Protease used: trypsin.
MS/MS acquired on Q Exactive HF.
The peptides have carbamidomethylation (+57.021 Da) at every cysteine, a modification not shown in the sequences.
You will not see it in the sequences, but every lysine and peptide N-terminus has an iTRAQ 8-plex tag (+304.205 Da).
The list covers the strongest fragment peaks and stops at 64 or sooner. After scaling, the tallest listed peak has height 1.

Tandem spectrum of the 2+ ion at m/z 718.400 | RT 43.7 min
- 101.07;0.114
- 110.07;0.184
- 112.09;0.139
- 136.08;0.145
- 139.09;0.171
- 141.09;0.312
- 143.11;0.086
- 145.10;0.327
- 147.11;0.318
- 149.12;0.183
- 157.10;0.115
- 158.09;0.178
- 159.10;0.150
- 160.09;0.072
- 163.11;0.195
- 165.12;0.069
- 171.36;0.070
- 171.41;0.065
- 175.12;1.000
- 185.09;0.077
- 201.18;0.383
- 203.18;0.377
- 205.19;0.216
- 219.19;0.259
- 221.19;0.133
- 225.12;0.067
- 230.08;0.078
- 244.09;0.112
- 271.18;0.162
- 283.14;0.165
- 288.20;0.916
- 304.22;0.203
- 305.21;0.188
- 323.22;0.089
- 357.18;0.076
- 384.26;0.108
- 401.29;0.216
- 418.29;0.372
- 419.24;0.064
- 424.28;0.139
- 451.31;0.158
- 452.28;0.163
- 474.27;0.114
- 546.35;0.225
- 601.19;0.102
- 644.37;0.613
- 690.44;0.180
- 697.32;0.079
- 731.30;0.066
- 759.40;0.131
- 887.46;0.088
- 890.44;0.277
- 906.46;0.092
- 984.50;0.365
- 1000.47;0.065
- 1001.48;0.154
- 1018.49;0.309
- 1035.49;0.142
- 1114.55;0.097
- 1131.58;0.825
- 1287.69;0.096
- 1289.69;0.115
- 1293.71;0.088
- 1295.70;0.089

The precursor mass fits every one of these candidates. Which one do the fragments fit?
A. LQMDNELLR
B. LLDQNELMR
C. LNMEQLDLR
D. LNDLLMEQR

LQMDNELLR, choice A. Looking at matched b and y ions, we get 11 for A, 4 for B, 5 for C and 3 for D.

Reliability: confident
Identified fragments: 175.12 y1 | 288.20 y2 | 1131.58 b7-NH3 | 644.37 y5 | 418.29 b1 | 1018.49 y8 | 890.44 y7 | 546.35 b2 | 401.29 y3 | 305.21 whole tag | 158.09 y1-NH3 | 271.18 y2-NH3 | 1001.48 y8-NH3 | 1035.49 b6 | 112.09 Imm-R-NH3 | 759.40 y6 | 101.07 Imm-Q | 244.09 int NE | 384.26 y3-NH3 | 906.46 b5 | 230.08 int DN | 1000.47 y8-H2O